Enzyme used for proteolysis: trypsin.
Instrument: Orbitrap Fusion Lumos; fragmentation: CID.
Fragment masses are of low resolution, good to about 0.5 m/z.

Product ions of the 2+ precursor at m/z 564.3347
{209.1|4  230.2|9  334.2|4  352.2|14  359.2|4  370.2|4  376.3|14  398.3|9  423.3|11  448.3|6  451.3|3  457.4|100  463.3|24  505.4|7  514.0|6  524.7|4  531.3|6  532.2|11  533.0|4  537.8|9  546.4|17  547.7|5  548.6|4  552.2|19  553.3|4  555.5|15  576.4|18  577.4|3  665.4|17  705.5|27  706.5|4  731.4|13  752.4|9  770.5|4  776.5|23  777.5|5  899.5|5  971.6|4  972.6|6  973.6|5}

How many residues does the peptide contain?
It has 8 residues.

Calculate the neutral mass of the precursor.
From (m/z − 1.00728) × 2 we get 1126.655 Da.

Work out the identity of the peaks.
376.3 is y1 +K[+229.1629]; 463.3 is y2 +S; 576.4 is y3 +L; 705.5 is y4 +E; 776.5 is y5 +A; 457.4 is y6++ +H; 514.0 is y7++ +I; 352.2 is b3 +TIH; 423.3 is b4 +A; 552.2 is b5 +E; 665.4 is b6 +L; 752.4 is b7 +S; 359.2 is y1-NH3; 448.3 is y6-H2O++; 334.2 is b3-H2O; 555.5 is precursor-H2O++; 553.3 is b5 isotope; 577.4 is y3 isotope; 706.5 is y4 isotope; 777.5 is y5 isotope

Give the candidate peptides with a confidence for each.
1. TIHAELSK[+229.1629], confident

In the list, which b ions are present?
b3, b4, b5, b6 and b7.

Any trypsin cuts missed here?
Zero missed sites.